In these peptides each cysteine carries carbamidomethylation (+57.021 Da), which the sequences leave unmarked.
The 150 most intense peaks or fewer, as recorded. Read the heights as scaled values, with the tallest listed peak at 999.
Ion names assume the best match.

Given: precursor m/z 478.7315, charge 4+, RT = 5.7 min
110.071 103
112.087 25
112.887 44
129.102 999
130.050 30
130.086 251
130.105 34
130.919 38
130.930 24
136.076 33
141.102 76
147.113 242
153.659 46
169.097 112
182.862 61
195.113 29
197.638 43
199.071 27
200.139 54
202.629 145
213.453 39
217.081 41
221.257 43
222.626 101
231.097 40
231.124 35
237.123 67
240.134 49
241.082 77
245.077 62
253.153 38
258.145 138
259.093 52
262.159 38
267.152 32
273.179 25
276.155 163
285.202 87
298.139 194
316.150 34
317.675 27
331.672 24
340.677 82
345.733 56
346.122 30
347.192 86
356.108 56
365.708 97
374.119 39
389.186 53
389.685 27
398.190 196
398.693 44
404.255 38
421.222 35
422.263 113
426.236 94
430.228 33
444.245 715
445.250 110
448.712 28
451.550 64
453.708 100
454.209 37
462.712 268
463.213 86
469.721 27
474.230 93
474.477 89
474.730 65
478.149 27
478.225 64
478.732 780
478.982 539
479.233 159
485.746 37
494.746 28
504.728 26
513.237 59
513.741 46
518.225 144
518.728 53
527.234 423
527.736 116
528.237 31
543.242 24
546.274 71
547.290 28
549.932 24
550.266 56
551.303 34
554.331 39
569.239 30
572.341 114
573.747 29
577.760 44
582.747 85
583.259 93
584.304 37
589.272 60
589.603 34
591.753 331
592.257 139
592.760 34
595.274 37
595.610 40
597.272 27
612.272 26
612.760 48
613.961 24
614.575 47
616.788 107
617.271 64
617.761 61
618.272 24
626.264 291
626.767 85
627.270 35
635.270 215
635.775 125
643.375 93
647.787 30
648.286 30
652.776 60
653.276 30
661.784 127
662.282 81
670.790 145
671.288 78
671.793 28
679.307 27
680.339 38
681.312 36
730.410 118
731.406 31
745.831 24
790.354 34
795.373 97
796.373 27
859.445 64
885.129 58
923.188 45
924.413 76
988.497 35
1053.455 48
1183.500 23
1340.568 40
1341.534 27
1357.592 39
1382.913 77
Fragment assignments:
m/z 147.113: y1+
m/z 276.155: y2+
m/z 347.192: y3+
m/z 444.245: y4+
m/z 222.626: y4++
m/z 572.341: y5+
m/z 643.375: y6+
m/z 730.410: y7+
m/z 365.708: y7++
m/z 859.445: y8+
m/z 430.228: y8++
m/z 988.497: y9+
m/z 494.746: y9++
m/z 616.788: y11++
m/z 681.312: y12++
m/z 745.831: y13++
m/z 543.242: y14+++
m/z 285.202: b2+
m/z 422.263: b3+
m/z 551.303: b4+
m/z 680.339: b5+
m/z 340.677: b5++
m/z 795.373: b6+
m/z 398.190: b6++
m/z 924.413: b7+
m/z 462.712: b7++
m/z 1053.455: b8+
m/z 527.234: b8++
m/z 591.753: b9++
m/z 635.270: b10++
m/z 1340.568: b11+
m/z 670.790: b11++
m/z 589.272: b15+++
m/z 129.102: y1-H2O+
m/z 130.086: y1-NH3+
m/z 258.145: y2-H2O+
m/z 426.236: y4-H2O+
m/z 554.331: y5-H2O+
m/z 421.222: y8-H2O++
m/z 485.746: y9-H2O++
m/z 550.266: y10-H2O++
m/z 404.255: b3-H2O+
m/z 202.629: b3-H2O++
m/z 267.152: b4-H2O++
m/z 331.672: b5-H2O++
m/z 389.186: b6-H2O++
m/z 453.708: b7-H2O++
m/z 518.225: b8-H2O++
m/z 582.747: b9-H2O++
m/z 626.264: b10-H2O++
m/z 661.784: b11-H2O++
m/z 474.230: precursor-H2O++++
m/z 474.477: precursor-NH3++++
m/z 478.732: precursor++++
m/z 141.102: int. PA-CO
m/z 169.097: int. PA
m/z 199.071: int. ES-H2O
m/z 200.139: int. AK
m/z 217.081: int. ES
m/z 231.097: int. EE-CO
m/z 241.082: int. EE-H2O
m/z 245.077: int. ED
m/z 259.093: int. EE
m/z 298.139: int. PAE
m/z 346.122: int. EES
m/z 356.108: int. EED-H2O
m/z 374.119: int. EED
m/z 110.071: immonium H
m/z 112.087: immonium R-NH3
m/z 130.105: y1-H2O+ isotope
m/z 389.685: b6-H2O++ isotope
m/z 398.693: b6++ isotope
m/z 445.250: y4+ isotope
m/z 454.209: b7-H2O++ isotope
m/z 463.213: b7++ isotope
m/z 474.730: precursor-NH3++++ isotope
m/z 478.982: precursor++++ isotope
m/z 479.233: precursor++++ 2nd isotope
m/z 518.728: b8-H2O++ isotope
m/z 527.736: b8++ isotope
m/z 528.237: b8++ 2nd isotope
m/z 589.603: b15+++ isotope
m/z 592.257: b9++ isotope
m/z 592.760: b9++ 2nd isotope
m/z 626.767: b10-H2O++ isotope
m/z 627.270: b10-H2O++ 2nd isotope
m/z 635.775: b10++ isotope
m/z 662.282: b11-H2O++ isotope
m/z 671.288: b11++ isotope
m/z 671.793: b11++ 2nd isotope
m/z 796.373: b6+ isotope
Putative peptide: RKHEEDEEESAKPAEK, 99%
Theoretical neutral mass: 1910.8970 Da; Matched intensity: 82%; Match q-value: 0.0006; Protein: FK506-binding protein 4 (FPR4, Q06205); Neutral mass: 1910.897 Da

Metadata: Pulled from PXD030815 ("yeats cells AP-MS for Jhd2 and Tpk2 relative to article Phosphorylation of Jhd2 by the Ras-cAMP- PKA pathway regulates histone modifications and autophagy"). The sample was taken from Saccharomyces cerevisiae. Conditions of this sample: material: affinity-purified protein complexes from cell lysate; medium: YPD rich medium; time: grown to OD600 1.0; extract: anti-FLAG or IgG bead affinity purification, on-bead trypsin digest. Digestion enzyme: trypsin. Instrument and fragmentation method: Q Exactive HF, HCD.